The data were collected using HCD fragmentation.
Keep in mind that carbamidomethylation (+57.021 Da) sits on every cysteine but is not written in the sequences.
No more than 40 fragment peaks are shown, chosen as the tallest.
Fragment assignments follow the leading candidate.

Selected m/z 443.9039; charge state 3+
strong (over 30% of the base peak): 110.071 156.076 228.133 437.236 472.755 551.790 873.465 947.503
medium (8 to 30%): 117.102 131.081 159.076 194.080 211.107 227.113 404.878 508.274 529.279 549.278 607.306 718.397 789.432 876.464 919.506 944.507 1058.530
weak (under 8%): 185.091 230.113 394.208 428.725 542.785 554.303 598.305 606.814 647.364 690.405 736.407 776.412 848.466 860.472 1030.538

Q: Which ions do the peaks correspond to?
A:
437.24: y9²⁺
156.08: y1
551.79: y12²⁺
873.47: y9
472.76: y10²⁺
228.13: b2
110.07: imm H
159.08: internal SA
211.11: b2-NH3
607.31: y13-NH3²⁺
508.27: y11²⁺
549.28: y6
227.11: y2
131.08: internal SA-CO
944.51: y10
230.11: internal SAA
542.79: y12-H2O²⁺
776.41: y8
428.73: y9-NH3²⁺
606.81: y13-H2O²⁺
860.47: b9-H2O
394.21: internal PGPAA

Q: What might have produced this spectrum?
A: VQSAAPARPGPAAH
Match probability: 0.99